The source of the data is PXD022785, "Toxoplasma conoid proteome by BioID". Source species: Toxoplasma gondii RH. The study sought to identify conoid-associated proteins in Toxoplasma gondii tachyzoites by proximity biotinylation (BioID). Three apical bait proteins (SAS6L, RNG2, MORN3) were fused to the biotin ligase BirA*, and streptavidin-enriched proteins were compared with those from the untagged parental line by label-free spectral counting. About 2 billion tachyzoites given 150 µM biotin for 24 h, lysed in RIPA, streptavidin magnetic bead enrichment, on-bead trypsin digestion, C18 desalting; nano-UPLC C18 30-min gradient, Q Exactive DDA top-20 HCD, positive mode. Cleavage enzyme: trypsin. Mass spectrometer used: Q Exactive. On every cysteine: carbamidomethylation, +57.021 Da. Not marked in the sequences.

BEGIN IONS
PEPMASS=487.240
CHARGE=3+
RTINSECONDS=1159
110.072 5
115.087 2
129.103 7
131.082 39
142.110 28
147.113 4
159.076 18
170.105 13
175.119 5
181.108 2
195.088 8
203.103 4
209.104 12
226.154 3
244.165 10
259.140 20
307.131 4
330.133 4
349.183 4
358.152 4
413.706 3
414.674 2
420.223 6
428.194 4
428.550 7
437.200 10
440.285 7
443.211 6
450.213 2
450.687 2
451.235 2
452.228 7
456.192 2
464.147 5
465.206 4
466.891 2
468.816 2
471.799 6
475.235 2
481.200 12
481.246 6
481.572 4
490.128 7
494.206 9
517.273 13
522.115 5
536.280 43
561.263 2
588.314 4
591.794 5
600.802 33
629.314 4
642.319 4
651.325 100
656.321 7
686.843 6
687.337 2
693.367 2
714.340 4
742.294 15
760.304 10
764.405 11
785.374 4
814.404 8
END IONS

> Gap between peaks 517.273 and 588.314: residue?
The difference is 71.041, which corresponds to alanine (A), residue mass 71.037.

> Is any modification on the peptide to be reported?
Nope.

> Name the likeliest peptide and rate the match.
1. SATETRPEAPASSR - very strong, 99%

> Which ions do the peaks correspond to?
175.119: y1 | 349.183: y3 | 420.223: y4 | 517.273: y5 | 259.140: y5^2 | 588.314: y6 | 814.404: y8 | 536.280: y10^2 | 600.802: y11^2 | 651.325: y12^2 | 686.843: y13^2 | 159.076: b2 | 591.794: y11-H2O^2 | 642.319: y12-H2O^2 | 428.194: b8-NH3^2 | 131.082: a2

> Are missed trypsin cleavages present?
None.

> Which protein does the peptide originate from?
GDP-fucose transporter 1, putative (BN1205_109240, B9QP49), residues 113 to 126.

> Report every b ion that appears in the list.
b2.

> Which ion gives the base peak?
m/z 651.325 corresponds to y12^2, i.e. the last 12 residues (TETRPEAPASSR), charge 2+.